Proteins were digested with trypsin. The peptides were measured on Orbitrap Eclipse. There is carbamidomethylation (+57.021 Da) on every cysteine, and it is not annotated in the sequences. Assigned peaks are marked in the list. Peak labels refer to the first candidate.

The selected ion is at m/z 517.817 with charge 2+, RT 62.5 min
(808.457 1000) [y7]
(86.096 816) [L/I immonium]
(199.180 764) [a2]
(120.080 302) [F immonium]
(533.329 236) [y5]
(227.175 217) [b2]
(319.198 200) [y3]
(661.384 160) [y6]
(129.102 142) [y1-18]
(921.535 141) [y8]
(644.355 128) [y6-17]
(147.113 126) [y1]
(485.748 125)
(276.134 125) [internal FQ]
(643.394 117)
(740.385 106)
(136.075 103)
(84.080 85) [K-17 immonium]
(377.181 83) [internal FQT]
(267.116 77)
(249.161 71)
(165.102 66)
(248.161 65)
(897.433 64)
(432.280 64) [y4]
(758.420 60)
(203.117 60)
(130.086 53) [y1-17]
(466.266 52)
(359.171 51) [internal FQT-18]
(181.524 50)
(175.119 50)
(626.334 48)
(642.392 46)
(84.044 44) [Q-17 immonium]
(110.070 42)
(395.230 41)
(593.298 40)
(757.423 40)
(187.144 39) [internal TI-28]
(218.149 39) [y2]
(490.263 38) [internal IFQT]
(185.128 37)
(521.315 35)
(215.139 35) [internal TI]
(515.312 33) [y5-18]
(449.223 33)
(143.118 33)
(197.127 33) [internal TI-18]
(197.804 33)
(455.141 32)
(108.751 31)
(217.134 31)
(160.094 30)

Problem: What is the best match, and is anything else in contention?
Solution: LIFQTITAK
Estimated probability: 99%

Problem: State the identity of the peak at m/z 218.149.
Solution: Peak m/z 218.149 -> y2: the last 2 residues (AK), charge 1+.

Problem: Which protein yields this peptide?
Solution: 26S proteasome regulatory subunit 6b, putative (TGME49_229950, A0A125YVJ7), residues 333 to 341.